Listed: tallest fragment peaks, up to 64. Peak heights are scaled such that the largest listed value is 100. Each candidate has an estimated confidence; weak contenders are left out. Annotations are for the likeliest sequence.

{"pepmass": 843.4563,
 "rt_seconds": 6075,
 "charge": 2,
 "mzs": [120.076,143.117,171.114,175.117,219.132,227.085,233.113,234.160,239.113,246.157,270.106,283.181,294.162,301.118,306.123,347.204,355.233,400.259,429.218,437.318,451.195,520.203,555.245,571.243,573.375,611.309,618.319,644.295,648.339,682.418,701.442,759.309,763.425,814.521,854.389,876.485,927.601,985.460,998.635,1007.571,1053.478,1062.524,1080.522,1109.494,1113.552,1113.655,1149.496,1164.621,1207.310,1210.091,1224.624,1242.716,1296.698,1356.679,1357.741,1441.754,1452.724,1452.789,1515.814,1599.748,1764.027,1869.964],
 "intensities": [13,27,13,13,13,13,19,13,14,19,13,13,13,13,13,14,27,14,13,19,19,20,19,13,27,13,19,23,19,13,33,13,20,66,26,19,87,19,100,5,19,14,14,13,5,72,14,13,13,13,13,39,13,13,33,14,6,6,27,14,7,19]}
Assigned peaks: a2 (143.117) | b2 (171.114) | y1 (175.117) | y2 (246.157) | y3 (347.204) | internal-ILQ (355.233) | b6-H2O (555.245) | y5 (573.375) | y6 (701.442) | b8 (759.309) | y7 (814.521) | b9-H2O (854.389) | y8 (927.601) | y9 (998.635) | b11 (1113.552) | y10 (1113.655) | y11 (1242.716) | y12 (1357.741) | y13-NH3 (1441.754) | y14 (1515.814)
Likeliest peptide: GLGTDEDAILQLLTAR
Reliability: 0.99
Modifications: none; Chemical formula: C72H124N20O26; Intensity explained: 53%; Neutral mass: 1684.898 Da

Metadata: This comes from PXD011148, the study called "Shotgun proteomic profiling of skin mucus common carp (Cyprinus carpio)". The biological source of the sample is Cyprinus carpio. Experimental condition: material: skin mucus; treatment: Ichthyophthirius multifiliis exposure by cohabitation; time: 9 days post-exposure; group: exposed 9 days. The protein sample was treated with trypsin for digestion. Instrument of acquisition: TripleTOF 5600.